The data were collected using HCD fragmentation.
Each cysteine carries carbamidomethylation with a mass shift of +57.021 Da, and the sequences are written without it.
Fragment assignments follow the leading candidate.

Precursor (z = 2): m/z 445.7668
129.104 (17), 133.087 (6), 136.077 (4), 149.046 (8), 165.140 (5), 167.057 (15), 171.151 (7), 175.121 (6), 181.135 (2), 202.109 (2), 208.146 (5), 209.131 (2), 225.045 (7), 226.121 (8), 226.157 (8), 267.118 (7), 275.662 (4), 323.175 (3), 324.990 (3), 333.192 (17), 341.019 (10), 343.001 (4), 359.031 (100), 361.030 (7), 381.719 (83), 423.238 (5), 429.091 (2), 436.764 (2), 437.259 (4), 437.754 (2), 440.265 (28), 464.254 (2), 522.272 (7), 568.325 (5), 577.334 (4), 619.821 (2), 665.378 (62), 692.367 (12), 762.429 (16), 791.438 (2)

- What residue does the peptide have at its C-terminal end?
  Arginine, written R.

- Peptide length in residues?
  It contains 8 residues.

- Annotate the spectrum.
  y1 +R (175.121) | y4 +PPA (440.265) | y5 +Q (568.325) | y6 +P (665.378) | y6 2+ (333.192) | y7 +P (762.429) | y7 2+ (381.719) | b2 +KP (226.157) | y4-NH3 (423.238) | b2-H2O (208.146) | b2-NH3 (209.131) | precursor-H2O 2+ (436.764) | precursor-NH3 2+ (437.259) | int. PQ (226.121) | int. PPQ (323.175)

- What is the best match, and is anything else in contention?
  {"KPPQPPAR": "99%"}